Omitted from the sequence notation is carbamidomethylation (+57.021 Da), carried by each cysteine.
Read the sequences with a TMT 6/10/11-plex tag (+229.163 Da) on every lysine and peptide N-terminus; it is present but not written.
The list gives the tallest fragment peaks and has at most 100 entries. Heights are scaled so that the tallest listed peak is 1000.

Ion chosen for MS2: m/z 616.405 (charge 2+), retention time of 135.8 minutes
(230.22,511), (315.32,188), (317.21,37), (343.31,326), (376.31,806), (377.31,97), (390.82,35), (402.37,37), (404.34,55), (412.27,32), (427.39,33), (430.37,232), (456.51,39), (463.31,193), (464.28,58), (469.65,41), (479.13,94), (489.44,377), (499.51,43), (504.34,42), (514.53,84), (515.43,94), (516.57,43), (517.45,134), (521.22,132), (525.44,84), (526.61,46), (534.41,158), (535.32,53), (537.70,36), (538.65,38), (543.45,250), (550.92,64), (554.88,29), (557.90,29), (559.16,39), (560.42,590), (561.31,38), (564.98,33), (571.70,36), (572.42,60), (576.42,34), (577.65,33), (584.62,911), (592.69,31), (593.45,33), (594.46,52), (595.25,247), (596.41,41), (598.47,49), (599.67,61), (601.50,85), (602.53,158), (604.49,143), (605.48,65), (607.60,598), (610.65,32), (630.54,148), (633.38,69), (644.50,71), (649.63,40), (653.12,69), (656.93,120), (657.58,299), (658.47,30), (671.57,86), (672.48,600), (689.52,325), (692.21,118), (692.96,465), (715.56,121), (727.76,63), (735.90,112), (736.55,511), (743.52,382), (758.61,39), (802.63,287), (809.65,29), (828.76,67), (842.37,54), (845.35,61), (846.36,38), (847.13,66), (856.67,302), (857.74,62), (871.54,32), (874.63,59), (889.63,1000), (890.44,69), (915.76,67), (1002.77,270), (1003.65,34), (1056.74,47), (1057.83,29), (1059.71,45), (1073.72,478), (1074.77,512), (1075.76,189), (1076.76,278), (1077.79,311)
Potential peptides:
#1 LSLEALK (confidence 0.80)
#2 ISLEALK (confidence 0.10)
#3 LSLEAIK (confidence 0.10)
Interpreted peaks for the leading candidate: y6 (889.63) | y1 (376.31) | b4 (672.48) | parent-H2O^2+ (607.60) | y3 (560.42) | b5 (743.52) | y2 (489.44) | b1 (343.31) | y4 (689.52) | b6 (856.67) | y5 (802.63) | b3 (543.45) | b2 (430.37) | a1 (315.32) | a5 (715.56) | y1 M+1 (377.31) | a3 (515.43) | y4-H2O (671.57) | b3-H2O (525.44) | a4 (644.50) | y6 M+1 (890.44) | b6 M+1 (857.74) | y3 M+1 (561.31) | a2 (402.37) | b2-H2O (412.27) | y6-H2O (871.54)

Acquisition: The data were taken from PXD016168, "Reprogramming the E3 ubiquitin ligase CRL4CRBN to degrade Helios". The sample comes from Homo sapiens. Sample details: run type: fraction series; strain: Jurkat; material: cells; health: T-cell acute lymphoblastic leukemia cell line; time: 4 hours; tmt channels: vehicle (DMSO) x3, ALV1 1 µM, ALV2 1 µM; fraction: 20. Digest: trypsin. Instrument = Orbitrap Fusion Lumos; fragmentation = CID. Low-resolution MS/MS; allow 0.5 m/z on fragment masses.